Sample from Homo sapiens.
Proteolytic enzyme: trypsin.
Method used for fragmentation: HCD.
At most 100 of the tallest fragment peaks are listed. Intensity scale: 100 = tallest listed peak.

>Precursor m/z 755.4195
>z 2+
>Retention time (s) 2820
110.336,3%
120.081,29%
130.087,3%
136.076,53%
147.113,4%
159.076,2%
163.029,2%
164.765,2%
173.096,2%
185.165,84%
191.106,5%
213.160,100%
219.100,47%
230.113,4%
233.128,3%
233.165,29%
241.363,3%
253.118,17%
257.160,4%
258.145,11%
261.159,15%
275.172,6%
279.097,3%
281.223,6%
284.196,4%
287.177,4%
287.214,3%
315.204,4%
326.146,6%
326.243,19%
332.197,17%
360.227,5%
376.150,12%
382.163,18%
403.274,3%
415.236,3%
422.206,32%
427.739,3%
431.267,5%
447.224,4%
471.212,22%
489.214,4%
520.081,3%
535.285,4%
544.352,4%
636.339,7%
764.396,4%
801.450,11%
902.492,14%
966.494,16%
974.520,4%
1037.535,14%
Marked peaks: y1 +K (147.113) | y2 +Q (275.172) | y3 +M[Oxidation] (422.206) | y4 +I (535.285) | y5 +T (636.339) | y6 +Q (764.396) | y8 +TT (966.494) | y9 +A (1037.535) | b2 +LV (213.160) | b3 +L (326.243) | b5 +FA (544.352) | y1-NH3 (130.087) | y2-H2O (257.160) | y2-NH3 (258.145) | y7-CH4SO (801.450) | y8-CH4SO (902.492) | a2 (185.165) | int(TQ) (230.113) | int(LF-CO) (233.165) | int(LF) (261.159) | int(LFA) (332.197) | int(VLF) (360.227) | int(VLFA) (431.267) | imm(F) (120.081)
First choice: LVLFATTQTIM[Oxidation]QK
Estimated confidence: very high
Chemical formula: C68H116N16O20S; Calculated mass: 1508.8273 Da; Precursor mass error: -1.9 ppm; Matched intensity: 64%; Protein match: DNA repair protein XRCC2 (XRCC2, O43543); Residues: 189-201; Taxon: Homo sapiens; Precursor neutral mass: 1508.824 Da; Order taken from the database: L1-V2